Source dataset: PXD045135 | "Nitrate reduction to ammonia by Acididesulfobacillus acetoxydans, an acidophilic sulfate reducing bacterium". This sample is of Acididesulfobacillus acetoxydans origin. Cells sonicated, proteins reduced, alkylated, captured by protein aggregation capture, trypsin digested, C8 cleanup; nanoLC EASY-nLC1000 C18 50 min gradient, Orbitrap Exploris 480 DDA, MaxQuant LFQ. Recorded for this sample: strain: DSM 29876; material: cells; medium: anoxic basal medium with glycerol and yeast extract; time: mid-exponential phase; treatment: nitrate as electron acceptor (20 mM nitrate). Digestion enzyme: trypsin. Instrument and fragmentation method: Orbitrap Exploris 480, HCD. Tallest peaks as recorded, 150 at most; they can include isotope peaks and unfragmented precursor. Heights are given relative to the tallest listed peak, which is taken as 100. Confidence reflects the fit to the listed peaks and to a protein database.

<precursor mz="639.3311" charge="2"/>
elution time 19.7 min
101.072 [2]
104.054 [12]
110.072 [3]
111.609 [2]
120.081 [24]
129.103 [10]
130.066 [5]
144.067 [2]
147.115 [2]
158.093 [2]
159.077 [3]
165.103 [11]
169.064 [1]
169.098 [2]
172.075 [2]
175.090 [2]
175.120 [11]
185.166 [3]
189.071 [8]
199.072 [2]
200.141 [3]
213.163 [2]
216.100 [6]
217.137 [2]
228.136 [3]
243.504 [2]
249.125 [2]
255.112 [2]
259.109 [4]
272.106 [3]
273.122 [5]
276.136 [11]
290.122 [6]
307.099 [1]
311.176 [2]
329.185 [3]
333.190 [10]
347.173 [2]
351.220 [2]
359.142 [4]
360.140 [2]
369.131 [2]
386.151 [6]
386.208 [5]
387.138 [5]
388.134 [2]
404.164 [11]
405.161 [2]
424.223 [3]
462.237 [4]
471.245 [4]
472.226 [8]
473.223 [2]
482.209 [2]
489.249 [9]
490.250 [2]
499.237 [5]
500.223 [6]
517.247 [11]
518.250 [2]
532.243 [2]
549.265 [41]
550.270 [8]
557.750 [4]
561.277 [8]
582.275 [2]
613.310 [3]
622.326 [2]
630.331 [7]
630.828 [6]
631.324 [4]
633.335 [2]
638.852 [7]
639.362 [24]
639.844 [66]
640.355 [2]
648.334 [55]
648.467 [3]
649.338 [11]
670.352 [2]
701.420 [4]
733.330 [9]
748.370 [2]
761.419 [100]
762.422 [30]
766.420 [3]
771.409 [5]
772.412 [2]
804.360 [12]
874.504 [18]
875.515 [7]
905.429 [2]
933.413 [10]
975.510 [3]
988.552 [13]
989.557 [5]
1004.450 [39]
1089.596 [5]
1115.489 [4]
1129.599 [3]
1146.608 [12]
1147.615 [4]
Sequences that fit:
1. MGTNILVSEGTR (high)
Modifications: none; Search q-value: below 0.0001; Observed mass: 1276.648 Da; Residues whose order the peaks leave open: G10-T11
Peak labels:
ion	m/z
y(1)	175.120
y(3)	333.190
y(4)	462.237
y(5)	549.265
y(6)	648.334
y(7)	761.419
y(8)	874.504
y(9)	988.552
y(10)	1089.596
y(11)	1146.608
b(2)	189.071
b(3)	290.122
b(4)	404.164
b(5)	517.247
b(6)	630.331
y(1)-NH3	158.093
y(5)-NH3	532.243
y(11)-NH3	1129.599
b(3)-H2O	272.106
b(4)-H2O	386.151
b(4)-NH3	387.138
b(5)-H2O	499.237
b(5)-NH3	500.223
b(6)-NH3	613.310
a(5)	489.249
GT internal	159.077
LV-CO internal	185.166
NI-CO internal	200.141
LV internal	213.163
TN internal	216.100
NI internal	228.136
GTN-H2O internal	255.112
GTN internal	273.122
TNI internal	329.185
GTNI internal	386.208
immonium M	104.054
a(5) iso1	490.250
b(5) iso1	518.250
y(5) iso1	550.270
y(6) iso1	649.338
y(7) iso1	762.422
y(8) iso1	875.515
y(9) iso1	989.557
y(11) iso1	1147.615
Probable second peptide in the scan: FQAEAGDWAER [z=2] - b(2) 276.136, b(3) 347.173, y(4) 561.277, y(6) 733.330, y(8) 933.413, y(9) 1004.450